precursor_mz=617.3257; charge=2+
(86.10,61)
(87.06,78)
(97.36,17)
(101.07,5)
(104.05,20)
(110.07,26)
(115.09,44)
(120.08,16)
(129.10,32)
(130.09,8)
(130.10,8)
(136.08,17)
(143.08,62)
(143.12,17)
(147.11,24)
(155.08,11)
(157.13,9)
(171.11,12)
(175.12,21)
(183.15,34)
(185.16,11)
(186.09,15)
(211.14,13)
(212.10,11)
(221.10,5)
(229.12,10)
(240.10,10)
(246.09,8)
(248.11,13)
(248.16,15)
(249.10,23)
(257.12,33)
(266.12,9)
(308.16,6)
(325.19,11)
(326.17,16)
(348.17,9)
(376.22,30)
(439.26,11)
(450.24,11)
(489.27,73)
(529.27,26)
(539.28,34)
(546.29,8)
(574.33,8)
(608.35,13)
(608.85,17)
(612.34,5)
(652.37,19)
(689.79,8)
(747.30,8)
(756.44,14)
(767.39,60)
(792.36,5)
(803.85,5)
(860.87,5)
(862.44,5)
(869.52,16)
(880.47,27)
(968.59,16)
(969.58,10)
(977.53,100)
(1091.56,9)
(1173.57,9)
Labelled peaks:
y1 +K 147.11
y2 +T 248.16
y4 +GA 376.22
y5 +Y 539.28
y6 +L 652.37
y7 +N(+0.98) 767.39
y8 +I 880.47
y9 +P 977.53
y9(2+) 489.27
y10 +N 1091.56
y10(2+) 546.29
b2 +AA 143.08
b3 +N 257.12
y1-18 129.10
y1-17 130.09
b3-17 240.10
a2 115.09
internal-PI-28 183.15
internal-AN 186.09
internal-PI 211.14
internal-NP 212.10
internal-IN(+0.98) 229.12
internal-NPI 325.19
internal-PIN(+0.98) 326.17
internal-PIN(+0.98)L 439.26
imm(L/I) 86.10
imm(N) 87.06
imm(Y) 136.08
Proposed peptide: AANPIN(+0.98)LYGATK, 99%
Modifications: deamidation on N6
Precursor error: -2.6 ppm
Explained intensity: 67%
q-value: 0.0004
Species: Paracoccus denitrificans
Measured neutral mass: 1232.637 Da
Residues whose order the peaks leave open: G9-A10

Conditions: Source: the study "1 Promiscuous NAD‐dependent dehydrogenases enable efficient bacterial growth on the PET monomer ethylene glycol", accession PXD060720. The material is from Paracoccus denitrificans SD1. Recorded for this sample: material: cells. Proteins were cut into peptides with trypsin. Spectra were recorded on Orbitrap Exploris 480 using HCD fragmentation.